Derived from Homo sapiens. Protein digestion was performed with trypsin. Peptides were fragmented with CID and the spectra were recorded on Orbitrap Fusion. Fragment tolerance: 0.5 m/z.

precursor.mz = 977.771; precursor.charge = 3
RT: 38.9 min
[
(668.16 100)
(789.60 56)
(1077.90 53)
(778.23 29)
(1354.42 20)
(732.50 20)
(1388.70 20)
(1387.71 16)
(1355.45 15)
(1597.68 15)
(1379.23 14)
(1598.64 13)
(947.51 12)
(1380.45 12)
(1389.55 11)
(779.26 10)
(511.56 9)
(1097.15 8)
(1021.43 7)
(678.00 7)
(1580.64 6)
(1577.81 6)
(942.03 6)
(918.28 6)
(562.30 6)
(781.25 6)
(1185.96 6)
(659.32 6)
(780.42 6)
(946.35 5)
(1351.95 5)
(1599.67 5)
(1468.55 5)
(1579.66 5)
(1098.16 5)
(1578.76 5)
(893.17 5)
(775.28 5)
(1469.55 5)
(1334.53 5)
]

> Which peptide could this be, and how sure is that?
* [TMT6plex]-C[Carbamidomethyl]NC[Carbamidomethyl]K[TMT6plex]PTDENPC[Carbamidomethyl]GFDSEC[Carbamidomethyl]LNR (confidence 99%)

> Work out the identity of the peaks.
ion	m/z
b4^2	511.56
y4	562.30
b7^2	668.16
y11^2	678.00
b8^2	732.50
y6	778.23
y6 13C	779.26
b9^2	789.60
y7	893.17
b12^2	946.35
b4	1021.43
b14^2	1077.90
y9	1097.15
y9 13C	1098.16
b7	1334.53
y11	1354.42
y11 13C	1355.45
b19^2	1379.23
y12	1468.55
y12 13C	1469.55
b9	1577.81
b9 13C	1578.76
y13	1597.68
y13 13C	1598.64

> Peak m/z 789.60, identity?
The peak at m/z 789.60 comes from b9^2, that is, the first 9 residues (CNCKPTDEN), charge 2+.